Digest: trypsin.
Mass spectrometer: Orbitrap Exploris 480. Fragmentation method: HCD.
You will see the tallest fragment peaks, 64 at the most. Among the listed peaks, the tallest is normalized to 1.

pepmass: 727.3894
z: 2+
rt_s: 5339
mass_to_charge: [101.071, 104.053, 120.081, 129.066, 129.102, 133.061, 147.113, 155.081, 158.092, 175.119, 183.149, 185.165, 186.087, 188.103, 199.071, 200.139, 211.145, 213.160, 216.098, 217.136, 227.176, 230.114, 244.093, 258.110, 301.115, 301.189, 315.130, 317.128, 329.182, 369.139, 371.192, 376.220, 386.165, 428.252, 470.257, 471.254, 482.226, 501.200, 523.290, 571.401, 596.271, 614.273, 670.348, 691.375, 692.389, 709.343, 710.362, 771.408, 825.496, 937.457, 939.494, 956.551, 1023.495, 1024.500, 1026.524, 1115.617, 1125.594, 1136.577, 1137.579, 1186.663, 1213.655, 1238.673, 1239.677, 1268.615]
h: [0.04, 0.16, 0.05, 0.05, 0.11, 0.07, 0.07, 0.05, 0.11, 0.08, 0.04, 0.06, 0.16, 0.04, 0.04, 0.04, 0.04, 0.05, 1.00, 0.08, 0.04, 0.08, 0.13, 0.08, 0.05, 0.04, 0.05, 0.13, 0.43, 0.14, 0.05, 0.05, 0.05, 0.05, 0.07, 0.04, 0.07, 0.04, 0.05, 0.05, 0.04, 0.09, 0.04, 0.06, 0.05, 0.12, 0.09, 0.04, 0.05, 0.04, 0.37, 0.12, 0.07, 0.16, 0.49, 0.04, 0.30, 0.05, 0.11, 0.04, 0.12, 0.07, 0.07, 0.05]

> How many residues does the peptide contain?
14 residues long.

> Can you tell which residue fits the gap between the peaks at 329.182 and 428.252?
With a residue mass of 99.068, valine (V) matches the gap of 99.070.

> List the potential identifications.
1) TNIVSPATFFSAAK, secure

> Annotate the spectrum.
y1 = 147.11, y4 = 376.22, y5 = 523.29, y6 = 670.35, y7 = 771.41, y9 = 939.49, y9 2+ = 470.26, y10 = 1026.52, y11 = 1125.59, y12 = 1238.67, b2 = 216.10, b3 = 329.18, b4 = 428.25, y1-H2O = 129.10, y2-H2O = 200.14, b2-NH3 = 199.07, a2 = 188.10, a3 = 301.19, int. IV-CO = 185.17, int. IV = 213.16, int. SAA = 230.11, Imm-F = 120.08, y12 isotope = 1239.68